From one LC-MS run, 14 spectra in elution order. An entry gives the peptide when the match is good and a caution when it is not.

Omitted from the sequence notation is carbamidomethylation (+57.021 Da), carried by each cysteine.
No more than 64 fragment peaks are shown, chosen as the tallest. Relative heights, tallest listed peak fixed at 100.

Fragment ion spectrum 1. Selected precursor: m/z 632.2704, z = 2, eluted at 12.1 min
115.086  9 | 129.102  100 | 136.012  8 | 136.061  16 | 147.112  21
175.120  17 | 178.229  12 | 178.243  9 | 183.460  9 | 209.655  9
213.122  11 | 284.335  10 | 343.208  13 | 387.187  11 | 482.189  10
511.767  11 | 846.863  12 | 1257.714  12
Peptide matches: not identified

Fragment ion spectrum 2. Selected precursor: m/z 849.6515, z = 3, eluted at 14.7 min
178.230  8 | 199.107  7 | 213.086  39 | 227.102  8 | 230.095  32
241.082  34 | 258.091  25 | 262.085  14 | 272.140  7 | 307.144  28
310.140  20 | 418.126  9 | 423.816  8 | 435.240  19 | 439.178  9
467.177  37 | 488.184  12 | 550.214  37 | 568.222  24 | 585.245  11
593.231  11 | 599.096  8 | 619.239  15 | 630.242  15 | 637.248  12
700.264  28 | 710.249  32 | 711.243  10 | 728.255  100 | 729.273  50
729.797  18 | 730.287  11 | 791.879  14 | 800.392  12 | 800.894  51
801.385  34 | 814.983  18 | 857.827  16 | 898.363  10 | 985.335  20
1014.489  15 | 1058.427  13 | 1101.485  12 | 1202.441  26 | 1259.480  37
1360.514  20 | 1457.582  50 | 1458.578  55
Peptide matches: unidentified

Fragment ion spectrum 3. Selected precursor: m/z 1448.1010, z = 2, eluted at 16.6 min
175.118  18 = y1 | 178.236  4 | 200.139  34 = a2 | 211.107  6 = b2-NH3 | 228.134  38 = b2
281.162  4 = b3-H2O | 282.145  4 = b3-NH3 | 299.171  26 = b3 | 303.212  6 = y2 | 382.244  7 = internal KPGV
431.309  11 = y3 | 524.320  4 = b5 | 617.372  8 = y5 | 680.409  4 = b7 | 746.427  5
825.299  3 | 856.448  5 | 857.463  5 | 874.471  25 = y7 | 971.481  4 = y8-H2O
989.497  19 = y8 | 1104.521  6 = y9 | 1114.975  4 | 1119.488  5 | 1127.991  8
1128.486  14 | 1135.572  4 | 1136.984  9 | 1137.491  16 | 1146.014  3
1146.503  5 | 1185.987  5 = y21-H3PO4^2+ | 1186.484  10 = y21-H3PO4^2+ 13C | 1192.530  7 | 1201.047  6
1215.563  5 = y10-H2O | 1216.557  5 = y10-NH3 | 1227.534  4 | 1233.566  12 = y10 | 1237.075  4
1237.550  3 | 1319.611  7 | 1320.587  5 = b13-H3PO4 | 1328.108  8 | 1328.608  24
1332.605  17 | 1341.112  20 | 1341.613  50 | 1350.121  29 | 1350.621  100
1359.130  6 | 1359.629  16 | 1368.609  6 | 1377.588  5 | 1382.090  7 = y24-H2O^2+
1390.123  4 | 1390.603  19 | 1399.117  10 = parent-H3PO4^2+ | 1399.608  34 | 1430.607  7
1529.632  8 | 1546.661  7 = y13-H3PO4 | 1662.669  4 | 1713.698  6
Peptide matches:
1. NLAKPGVTSTS[+79.9663]DS[+79.9663]EDEDDQEGEKKR, 0.30
2. NLAKPGVTS[+79.9663]TSDS[+79.9663]EDEDDQEGEKKR, 0.20
3. NLAKPGVT[+79.9663]STSDS[+79.9663]EDEDDQEGEKKR, 0.15
4. NLAKPGVTST[+79.9663]SDS[+79.9663]EDEDDQEGEKKR, 0.10
5. something unlisted, 0.25

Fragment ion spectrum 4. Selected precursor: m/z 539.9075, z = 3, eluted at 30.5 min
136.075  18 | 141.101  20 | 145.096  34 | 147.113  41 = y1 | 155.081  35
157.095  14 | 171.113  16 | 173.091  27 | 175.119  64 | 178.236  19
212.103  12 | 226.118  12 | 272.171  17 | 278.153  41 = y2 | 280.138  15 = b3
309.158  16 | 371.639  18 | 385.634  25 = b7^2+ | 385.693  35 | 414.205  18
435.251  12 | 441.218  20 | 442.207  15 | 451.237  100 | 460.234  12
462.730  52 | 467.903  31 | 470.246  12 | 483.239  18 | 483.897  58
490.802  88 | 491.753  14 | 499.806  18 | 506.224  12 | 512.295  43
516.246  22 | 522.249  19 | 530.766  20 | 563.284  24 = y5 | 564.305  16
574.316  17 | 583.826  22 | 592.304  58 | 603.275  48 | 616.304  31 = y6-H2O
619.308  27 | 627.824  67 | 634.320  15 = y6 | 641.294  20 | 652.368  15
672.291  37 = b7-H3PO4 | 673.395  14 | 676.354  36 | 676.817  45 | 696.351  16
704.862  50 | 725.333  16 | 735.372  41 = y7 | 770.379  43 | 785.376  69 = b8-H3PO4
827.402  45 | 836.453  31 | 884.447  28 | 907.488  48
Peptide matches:
1. AAHS[+79.9663]EGHITAGLDMK, 0.85
2. something unlisted, 0.15
Mass error: -0.7 ppm

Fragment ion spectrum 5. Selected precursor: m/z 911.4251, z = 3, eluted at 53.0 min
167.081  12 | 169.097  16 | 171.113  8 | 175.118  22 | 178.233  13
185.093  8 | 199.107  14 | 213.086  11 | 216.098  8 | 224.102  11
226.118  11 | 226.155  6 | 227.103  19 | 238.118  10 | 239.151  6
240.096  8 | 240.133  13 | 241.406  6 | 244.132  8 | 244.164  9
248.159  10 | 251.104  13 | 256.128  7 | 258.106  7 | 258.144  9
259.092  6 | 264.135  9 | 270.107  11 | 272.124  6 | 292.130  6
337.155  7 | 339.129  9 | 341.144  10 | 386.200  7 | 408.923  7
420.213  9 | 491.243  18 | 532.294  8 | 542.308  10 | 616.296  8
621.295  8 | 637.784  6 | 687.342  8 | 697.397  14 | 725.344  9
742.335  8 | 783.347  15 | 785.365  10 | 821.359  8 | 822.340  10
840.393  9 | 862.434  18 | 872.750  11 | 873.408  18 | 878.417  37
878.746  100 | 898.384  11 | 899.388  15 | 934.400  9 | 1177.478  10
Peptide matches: unknown

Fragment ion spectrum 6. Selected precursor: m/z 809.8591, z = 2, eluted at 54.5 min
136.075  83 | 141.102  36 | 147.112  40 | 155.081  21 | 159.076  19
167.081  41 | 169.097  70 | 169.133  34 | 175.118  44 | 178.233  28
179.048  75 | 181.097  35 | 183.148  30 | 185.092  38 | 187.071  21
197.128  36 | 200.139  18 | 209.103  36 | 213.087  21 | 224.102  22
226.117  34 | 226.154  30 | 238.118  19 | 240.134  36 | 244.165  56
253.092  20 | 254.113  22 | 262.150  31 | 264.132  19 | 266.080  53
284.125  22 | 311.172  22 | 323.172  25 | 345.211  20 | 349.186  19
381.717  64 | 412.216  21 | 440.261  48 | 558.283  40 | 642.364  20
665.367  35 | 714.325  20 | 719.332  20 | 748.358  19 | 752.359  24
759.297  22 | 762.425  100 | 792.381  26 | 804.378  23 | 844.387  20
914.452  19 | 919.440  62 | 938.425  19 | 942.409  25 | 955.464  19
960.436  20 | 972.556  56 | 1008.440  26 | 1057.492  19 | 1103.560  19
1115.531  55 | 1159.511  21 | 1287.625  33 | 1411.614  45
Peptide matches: unassigned

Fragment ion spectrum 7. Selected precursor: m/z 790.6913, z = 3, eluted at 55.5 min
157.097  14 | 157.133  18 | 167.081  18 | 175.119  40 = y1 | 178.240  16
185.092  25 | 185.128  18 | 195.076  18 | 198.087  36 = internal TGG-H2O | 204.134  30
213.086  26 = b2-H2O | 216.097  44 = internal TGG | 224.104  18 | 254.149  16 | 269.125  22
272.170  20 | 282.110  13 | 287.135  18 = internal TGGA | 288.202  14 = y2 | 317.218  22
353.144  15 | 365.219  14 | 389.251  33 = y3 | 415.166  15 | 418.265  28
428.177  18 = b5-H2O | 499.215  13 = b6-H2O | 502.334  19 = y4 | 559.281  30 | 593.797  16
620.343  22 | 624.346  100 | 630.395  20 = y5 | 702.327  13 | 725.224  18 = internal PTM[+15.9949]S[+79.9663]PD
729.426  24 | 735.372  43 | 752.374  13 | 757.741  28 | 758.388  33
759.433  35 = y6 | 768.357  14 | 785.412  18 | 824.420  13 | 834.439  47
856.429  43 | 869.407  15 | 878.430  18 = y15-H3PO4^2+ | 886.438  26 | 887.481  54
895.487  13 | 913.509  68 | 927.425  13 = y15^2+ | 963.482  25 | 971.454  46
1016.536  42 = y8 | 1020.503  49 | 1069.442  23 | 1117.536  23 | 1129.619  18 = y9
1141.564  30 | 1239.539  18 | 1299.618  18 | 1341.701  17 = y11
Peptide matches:
1. ETTGGAPTM[+15.9949]S[+79.9663]PDLEQEQLTIR, 0.85
2. ETTGGAPT[+79.9663]M[+15.9949]SPDLEQEQLTIR, 0.10
Mass error: +2.6 ppm

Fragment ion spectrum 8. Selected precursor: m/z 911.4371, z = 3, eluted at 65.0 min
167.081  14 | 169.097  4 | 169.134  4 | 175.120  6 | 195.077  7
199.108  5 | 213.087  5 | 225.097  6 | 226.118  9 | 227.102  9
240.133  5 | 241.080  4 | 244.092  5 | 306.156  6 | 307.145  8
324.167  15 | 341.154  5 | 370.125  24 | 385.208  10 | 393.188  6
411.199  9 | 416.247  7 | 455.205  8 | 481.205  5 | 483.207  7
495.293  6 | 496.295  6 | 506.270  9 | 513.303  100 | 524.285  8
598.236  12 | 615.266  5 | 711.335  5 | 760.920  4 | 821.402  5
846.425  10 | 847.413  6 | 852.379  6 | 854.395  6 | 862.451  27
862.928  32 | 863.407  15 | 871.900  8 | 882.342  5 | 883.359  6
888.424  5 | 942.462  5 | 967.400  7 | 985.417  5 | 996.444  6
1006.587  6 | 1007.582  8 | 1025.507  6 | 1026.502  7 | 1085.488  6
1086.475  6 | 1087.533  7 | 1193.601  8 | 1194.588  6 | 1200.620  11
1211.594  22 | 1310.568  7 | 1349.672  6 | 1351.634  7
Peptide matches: not identified

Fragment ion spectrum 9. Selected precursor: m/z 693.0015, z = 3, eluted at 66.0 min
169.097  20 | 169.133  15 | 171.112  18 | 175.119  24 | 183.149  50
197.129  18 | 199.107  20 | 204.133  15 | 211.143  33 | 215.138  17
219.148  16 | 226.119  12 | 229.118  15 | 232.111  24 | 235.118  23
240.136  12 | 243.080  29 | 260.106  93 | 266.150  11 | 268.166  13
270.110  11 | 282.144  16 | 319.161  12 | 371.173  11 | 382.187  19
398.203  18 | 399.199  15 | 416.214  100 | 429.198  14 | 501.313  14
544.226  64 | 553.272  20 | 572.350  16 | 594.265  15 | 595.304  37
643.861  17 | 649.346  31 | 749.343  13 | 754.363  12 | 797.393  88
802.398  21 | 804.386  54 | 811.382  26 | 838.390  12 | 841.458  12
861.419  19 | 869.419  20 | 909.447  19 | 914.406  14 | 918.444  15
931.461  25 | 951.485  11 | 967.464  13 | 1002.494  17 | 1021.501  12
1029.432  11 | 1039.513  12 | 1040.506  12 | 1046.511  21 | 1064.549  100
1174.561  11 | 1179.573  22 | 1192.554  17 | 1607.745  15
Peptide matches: no peptide assigned

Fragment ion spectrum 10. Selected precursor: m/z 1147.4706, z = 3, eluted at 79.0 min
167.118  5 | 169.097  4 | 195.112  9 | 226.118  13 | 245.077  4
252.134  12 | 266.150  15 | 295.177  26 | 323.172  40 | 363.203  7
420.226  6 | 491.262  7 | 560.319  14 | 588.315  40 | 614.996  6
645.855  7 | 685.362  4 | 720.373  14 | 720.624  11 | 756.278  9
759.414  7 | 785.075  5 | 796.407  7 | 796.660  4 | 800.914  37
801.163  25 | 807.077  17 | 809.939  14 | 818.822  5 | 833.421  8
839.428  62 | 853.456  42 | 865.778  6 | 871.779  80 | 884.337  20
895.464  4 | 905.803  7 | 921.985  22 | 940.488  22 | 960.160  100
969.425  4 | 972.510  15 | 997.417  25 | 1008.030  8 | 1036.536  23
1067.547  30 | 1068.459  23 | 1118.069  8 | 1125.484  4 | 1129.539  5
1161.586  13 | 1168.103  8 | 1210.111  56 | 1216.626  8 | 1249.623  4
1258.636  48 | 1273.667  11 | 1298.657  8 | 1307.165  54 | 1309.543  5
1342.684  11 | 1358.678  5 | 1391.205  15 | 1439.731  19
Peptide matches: unidentified

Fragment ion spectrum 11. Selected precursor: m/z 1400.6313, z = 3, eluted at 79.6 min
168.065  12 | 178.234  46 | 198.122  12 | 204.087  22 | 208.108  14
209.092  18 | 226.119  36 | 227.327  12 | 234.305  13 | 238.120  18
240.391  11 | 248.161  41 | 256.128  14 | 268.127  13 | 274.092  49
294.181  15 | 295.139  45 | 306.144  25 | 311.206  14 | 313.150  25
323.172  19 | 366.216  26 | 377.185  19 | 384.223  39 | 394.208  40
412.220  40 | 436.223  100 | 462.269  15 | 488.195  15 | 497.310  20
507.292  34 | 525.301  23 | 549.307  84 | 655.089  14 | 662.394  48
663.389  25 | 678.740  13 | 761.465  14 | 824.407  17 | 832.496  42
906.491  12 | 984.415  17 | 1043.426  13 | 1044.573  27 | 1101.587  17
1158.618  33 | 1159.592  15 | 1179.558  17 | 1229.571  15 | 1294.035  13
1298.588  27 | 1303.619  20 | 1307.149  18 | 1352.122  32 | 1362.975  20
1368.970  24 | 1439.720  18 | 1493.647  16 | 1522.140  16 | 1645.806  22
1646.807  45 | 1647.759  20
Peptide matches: no reliable match

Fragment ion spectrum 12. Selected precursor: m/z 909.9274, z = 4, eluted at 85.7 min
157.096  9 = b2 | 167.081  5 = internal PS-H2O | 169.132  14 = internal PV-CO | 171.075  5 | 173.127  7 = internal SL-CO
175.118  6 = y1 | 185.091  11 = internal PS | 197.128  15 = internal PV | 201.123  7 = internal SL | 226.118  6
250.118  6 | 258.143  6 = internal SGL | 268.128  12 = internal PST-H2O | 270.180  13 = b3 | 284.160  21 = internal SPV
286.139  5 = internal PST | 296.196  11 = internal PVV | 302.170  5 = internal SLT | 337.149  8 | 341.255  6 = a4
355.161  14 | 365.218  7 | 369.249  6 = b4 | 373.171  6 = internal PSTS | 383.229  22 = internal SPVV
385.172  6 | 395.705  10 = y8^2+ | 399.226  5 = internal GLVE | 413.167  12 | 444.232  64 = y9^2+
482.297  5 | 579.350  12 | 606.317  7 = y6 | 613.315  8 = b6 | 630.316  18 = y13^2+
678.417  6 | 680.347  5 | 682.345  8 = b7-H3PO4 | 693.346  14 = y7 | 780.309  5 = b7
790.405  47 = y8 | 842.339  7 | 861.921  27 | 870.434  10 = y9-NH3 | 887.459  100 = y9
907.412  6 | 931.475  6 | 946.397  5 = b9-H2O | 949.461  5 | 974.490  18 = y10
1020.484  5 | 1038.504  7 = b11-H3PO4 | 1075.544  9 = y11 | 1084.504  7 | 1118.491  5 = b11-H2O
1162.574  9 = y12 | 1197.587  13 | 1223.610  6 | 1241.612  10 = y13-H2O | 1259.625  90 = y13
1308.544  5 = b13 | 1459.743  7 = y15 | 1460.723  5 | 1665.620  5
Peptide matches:
1. VGLVEDS[+79.9663]PSTAGDGDDSPVVSLTVPSTSPPSSSGLSR, 0.65
2. VGLVEDSPSTAGDGDDS[+79.9663]PVVSLTVPSTSPPSSSGLSR, 0.15
3. VGLVEDSPS[+79.9663]TAGDGDDSPVVSLTVPSTSPPSSSGLSR, 0.05
4. something unlisted, 0.15

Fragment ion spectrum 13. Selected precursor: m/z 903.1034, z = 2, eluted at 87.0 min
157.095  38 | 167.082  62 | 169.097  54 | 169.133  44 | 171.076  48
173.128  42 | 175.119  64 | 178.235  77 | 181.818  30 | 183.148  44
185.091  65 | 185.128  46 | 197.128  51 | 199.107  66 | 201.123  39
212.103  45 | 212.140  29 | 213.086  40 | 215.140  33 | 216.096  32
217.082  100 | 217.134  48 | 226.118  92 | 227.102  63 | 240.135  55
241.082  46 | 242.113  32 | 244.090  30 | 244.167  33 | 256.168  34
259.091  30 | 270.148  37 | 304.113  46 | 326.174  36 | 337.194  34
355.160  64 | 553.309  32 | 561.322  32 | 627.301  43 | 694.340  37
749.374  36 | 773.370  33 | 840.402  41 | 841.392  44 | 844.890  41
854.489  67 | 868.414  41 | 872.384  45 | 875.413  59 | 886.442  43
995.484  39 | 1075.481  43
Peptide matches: no reliable match

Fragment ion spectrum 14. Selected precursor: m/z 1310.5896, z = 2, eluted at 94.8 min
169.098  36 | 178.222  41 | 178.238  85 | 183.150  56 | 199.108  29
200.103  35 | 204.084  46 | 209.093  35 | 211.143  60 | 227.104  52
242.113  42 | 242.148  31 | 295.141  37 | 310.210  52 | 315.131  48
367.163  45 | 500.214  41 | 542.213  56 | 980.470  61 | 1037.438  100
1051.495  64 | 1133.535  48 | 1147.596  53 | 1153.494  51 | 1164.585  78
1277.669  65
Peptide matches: no reliable match

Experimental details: The sample comes from Mus musculus. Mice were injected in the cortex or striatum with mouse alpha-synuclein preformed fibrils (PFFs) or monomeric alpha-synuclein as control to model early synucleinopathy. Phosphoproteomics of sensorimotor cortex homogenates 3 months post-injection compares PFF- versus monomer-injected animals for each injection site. The sample: strain: C57; material: sensorimotor cortex homogenate; treatment: alpha-synuclein preformed fibrils; time: 3 months post-injection; extract: phosphopeptide enrichment (PolyMAC). Enzymatic digestion was performed using trypsin. The mass spectrometer used was Orbitrap Fusion Lumos, with HCD as the fragmentation method.